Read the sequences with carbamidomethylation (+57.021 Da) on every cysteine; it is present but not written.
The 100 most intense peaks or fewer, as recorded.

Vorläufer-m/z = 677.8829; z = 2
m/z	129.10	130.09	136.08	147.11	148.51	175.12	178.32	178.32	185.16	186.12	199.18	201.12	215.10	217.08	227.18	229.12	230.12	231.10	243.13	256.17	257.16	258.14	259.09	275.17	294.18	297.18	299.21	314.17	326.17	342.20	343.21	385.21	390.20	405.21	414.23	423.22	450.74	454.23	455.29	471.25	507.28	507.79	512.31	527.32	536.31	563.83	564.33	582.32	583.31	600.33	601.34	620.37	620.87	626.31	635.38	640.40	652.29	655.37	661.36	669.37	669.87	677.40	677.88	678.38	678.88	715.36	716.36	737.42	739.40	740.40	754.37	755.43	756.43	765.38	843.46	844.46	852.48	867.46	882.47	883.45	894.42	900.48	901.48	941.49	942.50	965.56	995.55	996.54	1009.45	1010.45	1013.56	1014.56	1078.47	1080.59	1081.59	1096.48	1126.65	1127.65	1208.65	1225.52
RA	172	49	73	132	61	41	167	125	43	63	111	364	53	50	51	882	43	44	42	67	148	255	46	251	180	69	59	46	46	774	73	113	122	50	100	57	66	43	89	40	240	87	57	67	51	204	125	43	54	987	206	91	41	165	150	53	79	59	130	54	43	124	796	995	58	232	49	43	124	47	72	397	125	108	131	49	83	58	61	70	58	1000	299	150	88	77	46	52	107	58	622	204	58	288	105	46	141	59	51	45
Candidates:
1. DLLLGKDPLDQK (near certain, 99%)
Modified residues: none
Molecular formula: C60H103N15O20
Monoisotopic mass: 1353.7504 Da
Precursor error: +0.6 ppm
Bond coverage: 11 of 11
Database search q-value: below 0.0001
Neutral mass: 1353.751 Da
Order not fixed by the main ion series: none
Peak assignments: 900.48 = y8, 678.38 = precursor(2+) isotope, 600.33 = y5, 229.12 = b2, 677.88 = precursor(2+), 342.20 = b3, 1013.56 = y9, 755.43 = b7, 201.12 = a2, 901.48 = y8 isotope, 1080.59 = b10, 258.14 = y2-NH3, 275.17 = y2, 507.28 = y9(2+), 715.36 = y6, 601.34 = y5 isotope, 563.83 = y10(2+), 1014.56 = y9 isotope, 129.10 = y1-H2O, 257.16 = y2-H2O, 1126.65 = y10, 147.11 = y1, 843.46 = y7, 564.33 = y10(2+) isotope, 756.43 = b7 isotope, 390.20 = y3, 199.18 = int(LL-CO), 1081.59 = b10 isotope, 414.23 = int(LGKD), 620.37 = y11(2+), 455.29 = b4, 507.79 = y9(2+) isotope, 852.48 = b8, 965.56 = b9, 343.21 = b3 isotope, 883.45 = y8-NH3, 450.74 = y8(2+), 186.12 = int(GK), 882.47 = y8-H2O, 299.21 = int(LGK), 1127.65 = y10 isotope, 678.88 = precursor(2+) 2nd isotope, 512.31 = b5, 669.37 = precursor-NH3(2+), 583.31 = y5-NH3, 640.40 = b6, 996.54 = y9-NH3, 227.18 = int(LL), 1208.65 = b11, 844.46 = y7 isotope, 716.36 = y6 isotope, 130.09 = y1-NH3, 995.55 = y9-H2O, 326.17 = int(DPL), 669.87 = precursor-NH3(2+) isotope, 737.42 = b7-H2O, 454.23 = int(PLDQ), 230.12 = b2 isotope, 582.32 = y5-H2O, 620.87 = y11(2+) isotope

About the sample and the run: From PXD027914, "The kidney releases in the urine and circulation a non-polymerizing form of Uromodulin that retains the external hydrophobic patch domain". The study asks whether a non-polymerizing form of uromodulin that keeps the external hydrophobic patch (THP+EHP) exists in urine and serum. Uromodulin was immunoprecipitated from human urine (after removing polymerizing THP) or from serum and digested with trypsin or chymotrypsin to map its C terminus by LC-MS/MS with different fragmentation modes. Sample details: organism: Homo sapiens; method: Orbitrap Fusion Lumos, trypsin digest, EThcD. Protease used: trypsin. Peptides were fragmented with HCD.